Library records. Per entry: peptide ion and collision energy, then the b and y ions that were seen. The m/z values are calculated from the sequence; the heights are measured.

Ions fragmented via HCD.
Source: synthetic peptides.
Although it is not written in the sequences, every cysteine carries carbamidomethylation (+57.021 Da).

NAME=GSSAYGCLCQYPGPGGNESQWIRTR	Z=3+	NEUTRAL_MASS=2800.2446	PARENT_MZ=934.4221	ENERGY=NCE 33
Product m/z	Height	ion
145.06	3	b2
175.12	8	y1
216.64	1	y3^2+
232.09	3	b3
273.18	1	y4^2+
276.17	3	y2
303.13	7	b4
366.22	2	y5^2+
432.27	1	y3
466.19	2	b5
473.76	3	y7^2+
545.35	1	y4
595.31	2	y9^2+
623.82	2	y10^2+
700.86	11	y12^2+
729.37	10	y13^2+
731.43	1	y5
777.89	100	y14^2+
796.33	1	b8
859.42	24	y15^2+
923.45	12	y16^2+
946.52	4	y7
1003.47	28	y17^2+
1060.01	19	y18^2+
1140.03	11	y19^2+
1168.54	49	y20^2+
1250.07	20	y21^2+
1285.59	4	y22^2+
1329.10	3	y23^2+
1554.78	2	y14

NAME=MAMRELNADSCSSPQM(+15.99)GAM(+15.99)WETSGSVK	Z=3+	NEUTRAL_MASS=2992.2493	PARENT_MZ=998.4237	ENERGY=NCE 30
Product m/z	Height	ion
147.11	16	y1
203.08	4	b2
246.18	5	y2
333.21	4	y3
390.23	19	y4
477.27	28	y5
490.23	4	b4
516.73	16	b9^2+
520.74	4	y9^2+
560.25	17	b10^2+
578.31	37	y6
619.27	4	b5
658.29	6	y12^2+
707.36	35	y7
722.32	4	y13^2+
732.35	19	b6
770.84	100	y14^2+
814.36	15	y15^2+
846.40	17	b7
893.44	38	y8
917.43	18	b8
1032.46	49	b9
1040.47	19	y9
1111.51	5	y10
1119.49	18	b10
1168.53	40	y11
1279.52	7	b11
1315.57	14	y12
1366.55	17	b12
1453.59	44	b13
1540.68	7	y14

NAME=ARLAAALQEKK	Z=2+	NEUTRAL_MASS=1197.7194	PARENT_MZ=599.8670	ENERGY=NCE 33
Product m/z	Height	ion
147.11	57	y1
228.15	6	b2
275.21	53	y2
334.22	5	b7^2+
404.25	10	y3
483.30	10	b5
532.31	6	y4
554.34	43	b6
645.39	5	y5
667.42	52	b7
795.48	60	b8
924.53	100	b9
971.59	7	y9
1052.62	27	b10

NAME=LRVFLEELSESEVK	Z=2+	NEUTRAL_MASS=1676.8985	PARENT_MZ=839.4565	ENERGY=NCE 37
Product m/z	Height	ion
147.11	75	y1
246.18	57	y2
270.19	12	b2
369.26	5	b3
444.25	16	b7^2+
462.26	19	y4
516.33	11	b4
629.41	14	b5
678.33	6	y6
758.46	44	b6
887.50	100	b7
1000.58	49	b8
1049.50	5	y9
1087.61	25	b9
1216.66	34	b10
1303.69	16	b11
1408.72	4	y12
1432.73	76	b12
1531.80	8	b13

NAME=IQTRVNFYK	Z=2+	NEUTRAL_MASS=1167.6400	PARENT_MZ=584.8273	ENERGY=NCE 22
Product m/z	Height	ion
147.11	60	y1
242.15	20	b2
310.18	41	y2
430.24	28	b7^2+
457.24	12	y3
464.26	4	y7^2+
511.77	12	b8^2+
528.29	33	y8^2+
571.29	8	y4
598.37	8	b5
670.36	6	y5
712.41	19	b6
859.48	83	b7
927.50	28	y7
1022.54	100	b8

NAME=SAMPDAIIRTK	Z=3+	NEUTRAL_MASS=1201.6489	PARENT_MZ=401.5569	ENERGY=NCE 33
Product m/z	Height	ion
147.11	23	y1
159.08	39	b2
248.16	5	y2
290.12	4	b3
404.26	10	y3
408.75	6	y7^2+
457.28	55	y8^2+
517.35	55	y4
630.43	33	y5
701.47	85	y6
816.49	100	y7
913.55	27	y8

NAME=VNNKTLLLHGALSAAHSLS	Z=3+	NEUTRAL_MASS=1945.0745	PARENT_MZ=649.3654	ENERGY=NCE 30
Product m/z	Height	ion
106.05	2	y1
110.07	100	H immonium
214.12	23	b2
443.22	13	y4
514.26	5	y5
517.31	10	b9^2+
525.77	20	y11^2+
545.82	12	b10^2+
557.30	5	b5
581.34	11	b11^2+
637.88	7	b12^2+
672.33	7	y7
716.92	16	b14^2+
745.92	9	y15^2+
752.44	34	b15^2+
783.47	11	b7
785.42	7	y8
820.97	4	b16^2+
896.56	14	b8
913.47	20	y10
1050.53	8	y11

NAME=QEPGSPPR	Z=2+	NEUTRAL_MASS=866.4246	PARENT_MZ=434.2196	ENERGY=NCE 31
Product m/z	Height	ion
175.12	22	y1
258.11	10	b2
305.67	34	y6^2+
369.22	10	y3
513.28	30	y5
610.33	100	y6

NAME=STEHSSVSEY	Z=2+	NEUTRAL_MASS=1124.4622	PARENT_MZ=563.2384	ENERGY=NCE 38
Product m/z	Height	ion
182.08	100	y1
189.09	18	b2
455.19	25	b4
542.22	31	b5
584.26	3	y5
629.25	22	b6
728.32	16	b7
815.35	9	b8
944.40	6	b9

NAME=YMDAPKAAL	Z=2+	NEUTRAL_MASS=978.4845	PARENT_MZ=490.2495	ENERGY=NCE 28
Product m/z	Height	ion
132.10	15	y1
203.14	4	y2
295.11	21	b2
402.27	5	y4
408.72	4	y8^2+
410.14	20	b3
481.18	3	b4
499.32	73	y5
570.36	27	y6
685.39	100	y7
777.36	4	b7
816.43	31	y8
848.40	12	b8

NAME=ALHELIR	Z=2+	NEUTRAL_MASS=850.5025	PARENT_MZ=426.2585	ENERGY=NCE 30
Product m/z	Height	ion
175.12	9	y1
185.13	2	b2
288.20	3	y2
322.19	8	b3
334.20	100	y5^2+
390.74	9	y6^2+
401.29	15	y3
451.23	3	b4
530.33	40	y4
564.31	2	b5
667.39	32	y5
677.40	1	b6
780.47	1	y6

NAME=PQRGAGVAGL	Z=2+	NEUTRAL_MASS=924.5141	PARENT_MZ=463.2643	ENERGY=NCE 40
Product m/z	Height	ion
132.10	71	y1
189.12	67	y2
226.12	9	b2
255.64	2	b5^2+
260.16	5	y3
284.15	10	b6^2+
333.69	6	b7^2+
369.21	3	b8^2+
382.22	12	b3
439.24	7	b4
510.28	8	b5
567.30	100	b6
666.37	55	b7
700.41	4	y8
737.41	14	b8
794.43	20	b9
828.47	7	y9